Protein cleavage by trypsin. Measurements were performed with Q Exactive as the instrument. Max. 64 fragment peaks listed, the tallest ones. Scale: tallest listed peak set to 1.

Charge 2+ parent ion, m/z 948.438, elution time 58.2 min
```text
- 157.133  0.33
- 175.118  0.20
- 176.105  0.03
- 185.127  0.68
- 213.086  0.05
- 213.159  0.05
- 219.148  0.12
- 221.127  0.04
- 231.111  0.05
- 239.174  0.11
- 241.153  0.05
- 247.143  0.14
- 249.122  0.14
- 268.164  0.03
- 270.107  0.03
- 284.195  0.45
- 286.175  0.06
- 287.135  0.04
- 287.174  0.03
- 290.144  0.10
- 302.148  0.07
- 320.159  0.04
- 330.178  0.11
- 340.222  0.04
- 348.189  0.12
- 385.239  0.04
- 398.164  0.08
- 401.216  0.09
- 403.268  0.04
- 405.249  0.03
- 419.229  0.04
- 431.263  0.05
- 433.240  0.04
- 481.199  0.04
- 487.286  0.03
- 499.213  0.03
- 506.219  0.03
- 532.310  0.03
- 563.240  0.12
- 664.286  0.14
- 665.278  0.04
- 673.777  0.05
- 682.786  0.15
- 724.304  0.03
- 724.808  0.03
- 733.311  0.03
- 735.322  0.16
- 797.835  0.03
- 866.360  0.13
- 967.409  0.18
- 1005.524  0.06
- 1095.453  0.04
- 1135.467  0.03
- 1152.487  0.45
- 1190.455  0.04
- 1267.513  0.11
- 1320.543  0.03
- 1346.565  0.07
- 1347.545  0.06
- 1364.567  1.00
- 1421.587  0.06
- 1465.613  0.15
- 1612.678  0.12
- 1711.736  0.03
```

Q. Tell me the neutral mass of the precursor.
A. 1894.861 Da, i.e. (m/z − 1.00728) × 2.

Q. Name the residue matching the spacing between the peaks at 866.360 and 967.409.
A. The spacing comes out at 101.049. That corresponds to threonine (T), residue mass 101.048.

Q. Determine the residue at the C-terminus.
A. Residue: arginine (R).

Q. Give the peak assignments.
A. [(157.133, "a(2)+"), (175.118, "y(1)+"), (185.127, "b(2)+"), (213.086, "int. PD"), (213.159, "int. IV"), (219.148, "int. VF-CO"), (221.127, "int. FT-CO"), (231.111, "int. FT-H2O"), (247.143, "int. VF"), (249.122, "int. FT"), (270.107, "int. PDG"), (284.195, "b(3)+"), (287.135, "int. GQT"), (290.144, "y(2)+"), (330.178, "int. VFT-H2O"), (348.189, "int. VFT"), (398.164, "int. PDGQ"), (403.268, "a(4)+"), (431.263, "b(4)+"), (499.213, "int. PDGQT"), (506.219, "y(4)+"), (532.310, "b(5)+"), (563.240, "y(5)+"), (664.286, "y(6)+"), (673.777, "y(13)-H2O++"), (682.786, "y(13)++"), (724.304, "y(14)-H2O++"), (724.808, "y(14)-H2O++ isotope"), (733.311, "y(14)++"), (735.322, "y(7)+"), (797.835, "y(15)-H2O++"), (866.360, "y(8)+"), (967.409, "y(9)+"), (1135.467, "y(11)-NH3+"), (1152.487, "y(11)+"), (1267.513, "y(12)+"), (1346.565, "y(13)-H2O+"), (1347.545, "y(13)-NH3+"), (1364.567, "y(13)+"), (1465.613, "y(14)+"), (1612.678, "y(15)+"), (1711.736, "y(16)+")]

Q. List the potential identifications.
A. AIVFTPDGQTMATGSEDR
Estimated probability: 99%